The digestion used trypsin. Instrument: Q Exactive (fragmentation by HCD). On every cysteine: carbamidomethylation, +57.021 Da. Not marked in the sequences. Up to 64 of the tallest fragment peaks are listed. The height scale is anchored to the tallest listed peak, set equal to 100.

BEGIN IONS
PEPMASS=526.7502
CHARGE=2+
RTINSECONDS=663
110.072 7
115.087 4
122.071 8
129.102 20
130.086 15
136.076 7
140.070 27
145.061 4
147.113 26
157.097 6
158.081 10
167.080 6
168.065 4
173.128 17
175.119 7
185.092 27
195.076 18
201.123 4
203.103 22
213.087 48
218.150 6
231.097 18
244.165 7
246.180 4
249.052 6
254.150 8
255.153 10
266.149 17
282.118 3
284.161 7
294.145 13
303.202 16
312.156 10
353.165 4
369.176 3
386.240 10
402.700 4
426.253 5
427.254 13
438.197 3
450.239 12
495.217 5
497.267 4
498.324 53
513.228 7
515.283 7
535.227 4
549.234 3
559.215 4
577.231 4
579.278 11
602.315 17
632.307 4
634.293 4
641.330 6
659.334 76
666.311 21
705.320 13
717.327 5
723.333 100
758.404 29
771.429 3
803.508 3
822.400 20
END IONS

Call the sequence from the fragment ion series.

The precursor ion at m/z 526.7502 carries charge 2+, so its neutral mass is 1051.486 Da.

Stepping through the y ions from the C-terminus, beginning from water plus a proton (19.018):
y1 147.113: +128.095 = K
y2 246.180: +99.067 = V
y3 303.202: +57.022 = G
y4 450.239: +147.037 = M(+15.99)
y5 579.278: +129.039 = E
y6 666.311: +87.033 = S
y7 723.333: +57.022 = G
y8 822.400: +99.067 = V
Subtracting the last y ion from MH+: 230.09 = maybe E + T, or M + V; order not shown

So far the sequence reads [230.09]VGSEM(ox)GVK, with masses in place of the unread parts.

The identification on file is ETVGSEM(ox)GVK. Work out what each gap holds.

ET accounts for the 230.09 gap (calc. 230.090).
The whole peptide comes to 1051.486 Da, against 1051.486 measured.

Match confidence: 0.99
Fragment annotation: [(129.102, "y1-H2O"), (130.086, "y1-NH3"), (147.113, "y1"), (203.103, "a2"), (213.087, "b2-H2O"), (231.097, "b2"), (246.180, "y2"), (303.202, "y3"), (312.156, "b3-H2O"), (353.165, "y7-H2O++"), (369.176, "b4-H2O"), (386.240, "y4-CH4SO"), (402.700, "y8-H2O++"), (450.239, "y4"), (515.283, "y5-CH4SO"), (579.278, "y5"), (602.315, "y6-CH4SO"), (659.334, "y7-CH4SO"), (666.311, "y6"), (705.320, "y7-H2O"), (723.333, "y7"), (758.404, "y8-CH4SO"), (822.400, "y8")]